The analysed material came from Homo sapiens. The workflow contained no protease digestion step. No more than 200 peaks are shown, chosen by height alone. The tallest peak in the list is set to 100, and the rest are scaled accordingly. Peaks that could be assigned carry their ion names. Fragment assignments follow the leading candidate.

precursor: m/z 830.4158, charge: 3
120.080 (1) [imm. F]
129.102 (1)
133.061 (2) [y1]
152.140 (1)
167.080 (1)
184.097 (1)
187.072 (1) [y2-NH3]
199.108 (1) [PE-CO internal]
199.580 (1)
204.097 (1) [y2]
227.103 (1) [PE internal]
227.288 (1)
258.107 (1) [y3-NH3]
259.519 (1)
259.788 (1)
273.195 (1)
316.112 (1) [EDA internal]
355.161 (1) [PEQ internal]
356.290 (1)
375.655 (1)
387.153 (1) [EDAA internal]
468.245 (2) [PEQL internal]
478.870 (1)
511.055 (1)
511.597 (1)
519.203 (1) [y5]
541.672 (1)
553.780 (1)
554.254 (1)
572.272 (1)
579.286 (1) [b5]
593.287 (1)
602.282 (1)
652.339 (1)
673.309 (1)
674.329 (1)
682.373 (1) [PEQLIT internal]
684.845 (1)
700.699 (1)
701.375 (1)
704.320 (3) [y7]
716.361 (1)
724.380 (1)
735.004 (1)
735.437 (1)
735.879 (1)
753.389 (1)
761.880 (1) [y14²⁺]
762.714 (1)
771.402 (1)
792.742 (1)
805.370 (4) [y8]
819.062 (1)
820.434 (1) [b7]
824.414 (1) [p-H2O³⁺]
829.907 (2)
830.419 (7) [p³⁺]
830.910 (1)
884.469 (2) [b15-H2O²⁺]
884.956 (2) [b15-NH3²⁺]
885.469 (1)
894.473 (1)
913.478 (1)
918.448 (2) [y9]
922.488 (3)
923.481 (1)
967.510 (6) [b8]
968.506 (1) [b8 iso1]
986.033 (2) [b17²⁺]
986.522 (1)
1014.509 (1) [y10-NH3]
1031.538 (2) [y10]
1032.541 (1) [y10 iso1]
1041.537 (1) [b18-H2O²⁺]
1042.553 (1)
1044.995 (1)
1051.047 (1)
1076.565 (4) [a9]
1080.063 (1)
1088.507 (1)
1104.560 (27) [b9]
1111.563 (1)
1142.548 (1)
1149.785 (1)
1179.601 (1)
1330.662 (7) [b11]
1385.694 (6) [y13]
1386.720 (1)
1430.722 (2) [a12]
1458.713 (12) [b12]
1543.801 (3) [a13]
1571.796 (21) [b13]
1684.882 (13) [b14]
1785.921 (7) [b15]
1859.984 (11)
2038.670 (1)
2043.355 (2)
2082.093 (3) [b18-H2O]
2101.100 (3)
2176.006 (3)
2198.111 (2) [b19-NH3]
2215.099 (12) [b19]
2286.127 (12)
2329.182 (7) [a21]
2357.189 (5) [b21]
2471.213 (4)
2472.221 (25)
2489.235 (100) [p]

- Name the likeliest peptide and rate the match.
  TGTYRQLFHPEQLITGKEDAAN - firm

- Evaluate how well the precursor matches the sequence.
  The expected m/z is 830.4188, making the error -3.6 ppm.

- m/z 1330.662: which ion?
  The peak at m/z 1330.662 belongs to b11, i.e. the first 11 residues (TGTYRQLFHPE), charge 1+.

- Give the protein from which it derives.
  Tubulin alpha-1A chain (TUBA1A, Q71U36), residues 80 to 101; number of other genes with the same peptide: 3.